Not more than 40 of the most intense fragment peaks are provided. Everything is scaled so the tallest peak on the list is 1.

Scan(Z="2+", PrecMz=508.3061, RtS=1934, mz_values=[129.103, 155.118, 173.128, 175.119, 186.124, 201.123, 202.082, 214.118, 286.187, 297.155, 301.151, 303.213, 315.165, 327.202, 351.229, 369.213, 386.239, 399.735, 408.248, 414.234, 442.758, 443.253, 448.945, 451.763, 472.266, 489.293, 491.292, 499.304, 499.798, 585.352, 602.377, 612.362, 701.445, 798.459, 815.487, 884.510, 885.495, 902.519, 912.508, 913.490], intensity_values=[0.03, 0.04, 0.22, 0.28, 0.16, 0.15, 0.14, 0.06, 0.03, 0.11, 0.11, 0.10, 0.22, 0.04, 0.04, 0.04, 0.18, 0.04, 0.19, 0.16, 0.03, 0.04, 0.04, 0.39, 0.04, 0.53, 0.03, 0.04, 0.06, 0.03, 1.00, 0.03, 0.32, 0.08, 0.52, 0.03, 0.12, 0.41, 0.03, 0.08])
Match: LSNVIWKR
P(correct): 0.99
Lower-ranked matches: none close
Formula: C47H78N14O11; Calculated mass: 1014.5974 Da; Protein: Calpain-13 (CAPN13, Q6MZZ7); Residues: 57-64; Taxon: Homo sapiens; Observed mass: 1014.598 Da; Order not shown by the fragments: none
Peak annotations: 173.128 a2; 175.119 y1; 186.124 int(NV-CO); 201.123 b2; 202.082 int(SN); 214.118 int(NV); 286.187 y2-NH3; 297.155 b3-H2O; 301.151 int(SNV); 303.213 y2; 315.165 b3; 327.202 int(NVI); 351.229 y5++; 386.239 a4; 399.735 y6-NH3++; 408.248 y6++; 414.234 b4; 442.758 y7-H2O++; 443.253 y7-NH3++; 451.763 y7++; 472.266 y3-NH3; 489.293 y3; 499.304 p-H2O++; 585.352 y4-NH3; 602.377 y4; 701.445 y5; 798.459 y6-NH3; 815.487 y6; 884.510 y7-H2O; 885.495 y7-NH3; 902.519 y7

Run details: organism=Homo sapiens. Digestion of the proteins employed trypsin. Fragmentation technique: HCD.